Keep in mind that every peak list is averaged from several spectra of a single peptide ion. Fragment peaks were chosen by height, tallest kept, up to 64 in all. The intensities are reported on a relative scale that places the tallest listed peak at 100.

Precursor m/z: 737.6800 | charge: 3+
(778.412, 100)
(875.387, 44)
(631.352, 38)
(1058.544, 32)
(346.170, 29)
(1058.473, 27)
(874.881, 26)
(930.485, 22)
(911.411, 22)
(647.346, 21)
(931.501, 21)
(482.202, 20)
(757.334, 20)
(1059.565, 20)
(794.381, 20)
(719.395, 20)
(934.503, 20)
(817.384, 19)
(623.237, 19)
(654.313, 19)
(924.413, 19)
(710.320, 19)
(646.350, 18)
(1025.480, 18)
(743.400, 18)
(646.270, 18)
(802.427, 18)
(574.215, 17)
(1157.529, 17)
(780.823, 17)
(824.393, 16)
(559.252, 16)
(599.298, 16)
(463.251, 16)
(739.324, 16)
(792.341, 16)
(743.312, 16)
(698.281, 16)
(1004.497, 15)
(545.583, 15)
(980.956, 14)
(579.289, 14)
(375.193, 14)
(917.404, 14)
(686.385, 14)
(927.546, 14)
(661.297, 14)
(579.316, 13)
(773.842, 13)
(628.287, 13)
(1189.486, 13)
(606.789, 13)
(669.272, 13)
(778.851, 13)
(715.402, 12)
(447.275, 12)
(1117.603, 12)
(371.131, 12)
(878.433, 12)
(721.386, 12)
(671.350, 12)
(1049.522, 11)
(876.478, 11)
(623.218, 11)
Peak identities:
| m/z | ion |
|---|---|
| 559.252 | y5 |
| 824.393 | y8 |
| 911.411 | y9 |
| 1058.473 | y10 |
| 1157.529 | y11 |
| 579.289 | y11^2 |
| 773.842 | y14^2 |
| 817.384 | y15^2 |
| 874.881 | y16^2 |
| 924.413 | y17^2 |
| 980.956 | y18^2 |
| 654.313 | y18^3 |
| 463.251 | b4 |
| 346.170 | b3-H2O |
| 875.387 | b16-NH3^2 |
Proposed peptides:
1. YSLVDSQNFVFSGAHNHAAF [high, 99%]
Elemental formula: C101H139N27O30 | Calculated monoisotopic mass: 2210.0181 Da | Intensity explained: 26% | Bonds covered: 10 of 19

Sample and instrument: The material is from Zea mays. Fragmented by CID.